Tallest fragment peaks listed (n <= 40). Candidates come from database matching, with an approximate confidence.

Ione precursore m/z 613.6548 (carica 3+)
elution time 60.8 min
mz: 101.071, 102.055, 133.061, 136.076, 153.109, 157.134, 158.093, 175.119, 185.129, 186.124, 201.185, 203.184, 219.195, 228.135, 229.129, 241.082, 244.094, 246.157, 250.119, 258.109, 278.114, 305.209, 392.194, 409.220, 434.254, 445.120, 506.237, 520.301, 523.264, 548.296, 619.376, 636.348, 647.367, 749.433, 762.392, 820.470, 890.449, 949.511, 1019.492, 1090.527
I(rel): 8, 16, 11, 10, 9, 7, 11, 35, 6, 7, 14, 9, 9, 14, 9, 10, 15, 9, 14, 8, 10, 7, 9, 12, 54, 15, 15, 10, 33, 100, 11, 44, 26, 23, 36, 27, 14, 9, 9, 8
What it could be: {"[iTRAQ8plex]-ENVDQEALLNYAR": "confident"}
Mods: an iTRAQ 8-plex tag on the N-terminus
Chemical formula: C72[13C]7H127N22[15N]O27
Theoretical neutral mass: 1837.9477 Da
Share of listed intensity explained: 88%
Bonds covered: 12 of 12
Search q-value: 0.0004
From protein: F-actin monooxygenase (Mical3, A0A8I6A4K7)
Location: 328-340
Measured neutral mass: 1837.943 Da
Residues the ladder does not order: none
Assigned peaks:
imm. Q 101.071
imm. E 102.055
imm. Y 136.076
AL-CO internal 157.134
y1-NH3+ 158.093
y1+ 175.119
AL internal 185.129
LN internal 228.135
y2-NH3+ 229.129
DQ internal 244.094
y2+ 246.157
NY-CO internal 250.119
QE internal 258.109
NY internal 278.114
intact tag 305.209
y3-NH3+ 392.194
y3+ 409.220
b1+ 434.254
y4-NH3+ 506.237
a2+ 520.301
y4+ 523.264
b2+ 548.296
a3+ 619.376
y5+ 636.348
b3+ 647.367
y6+ 749.433
b4+ 762.392
y7+ 820.470
b5+ 890.449
y8+ 949.511
b6+ 1019.492
b7+ 1090.527

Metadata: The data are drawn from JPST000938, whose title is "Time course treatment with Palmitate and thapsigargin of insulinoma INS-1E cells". Taxon: Rattus rattus. Experimental condition: material: INS-1E insulinoma cells; strain: INS-1E. The enzyme used for digestion was trypsin. The mass spectrometer used was LTQ Orbitrap Velos, with HCD as the fragmentation method.